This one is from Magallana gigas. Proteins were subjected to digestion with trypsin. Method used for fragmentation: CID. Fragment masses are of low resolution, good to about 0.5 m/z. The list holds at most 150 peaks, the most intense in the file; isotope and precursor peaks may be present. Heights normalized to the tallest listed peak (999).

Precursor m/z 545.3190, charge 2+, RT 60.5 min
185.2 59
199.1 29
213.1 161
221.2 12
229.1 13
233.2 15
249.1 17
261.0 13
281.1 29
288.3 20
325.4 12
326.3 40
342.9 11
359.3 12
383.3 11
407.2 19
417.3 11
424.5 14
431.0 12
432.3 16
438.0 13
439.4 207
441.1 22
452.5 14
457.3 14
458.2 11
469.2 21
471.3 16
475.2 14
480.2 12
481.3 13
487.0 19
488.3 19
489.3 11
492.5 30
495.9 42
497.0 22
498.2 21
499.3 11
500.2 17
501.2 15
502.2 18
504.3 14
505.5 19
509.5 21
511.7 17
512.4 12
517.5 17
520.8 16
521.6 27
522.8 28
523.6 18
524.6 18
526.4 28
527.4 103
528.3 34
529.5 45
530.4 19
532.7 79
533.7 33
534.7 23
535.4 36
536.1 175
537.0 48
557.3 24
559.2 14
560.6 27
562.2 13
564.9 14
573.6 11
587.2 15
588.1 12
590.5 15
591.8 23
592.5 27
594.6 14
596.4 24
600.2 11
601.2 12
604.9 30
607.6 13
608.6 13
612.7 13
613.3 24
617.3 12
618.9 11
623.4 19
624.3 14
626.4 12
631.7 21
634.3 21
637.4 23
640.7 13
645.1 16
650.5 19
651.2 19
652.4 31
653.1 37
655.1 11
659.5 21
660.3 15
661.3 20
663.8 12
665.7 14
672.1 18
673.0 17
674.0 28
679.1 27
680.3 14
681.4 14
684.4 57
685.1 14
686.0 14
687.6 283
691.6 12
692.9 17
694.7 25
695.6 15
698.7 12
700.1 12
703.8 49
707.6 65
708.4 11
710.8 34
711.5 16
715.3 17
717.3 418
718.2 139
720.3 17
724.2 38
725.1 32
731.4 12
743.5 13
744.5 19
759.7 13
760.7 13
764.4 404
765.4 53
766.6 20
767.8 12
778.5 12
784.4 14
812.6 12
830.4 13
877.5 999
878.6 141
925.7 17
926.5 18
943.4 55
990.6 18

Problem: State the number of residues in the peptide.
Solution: Peptide length = 10 residues.

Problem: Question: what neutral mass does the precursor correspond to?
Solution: Evaluating 2 × (m/z − 1.00728) gives 1088.623 Da.

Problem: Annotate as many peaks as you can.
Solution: y5+ at 592.5, y7+ at 764.4, y8+ at 877.5, y8++ at 439.4, b2+ at 213.1, b3+ at 326.3, b9+ at 943.4, a2+ at 185.2, p-H2O++ at 536.1, y7+ M+1 at 765.4, y8+ M+1 at 878.6

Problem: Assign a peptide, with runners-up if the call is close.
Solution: VLLGDANFLK, 99%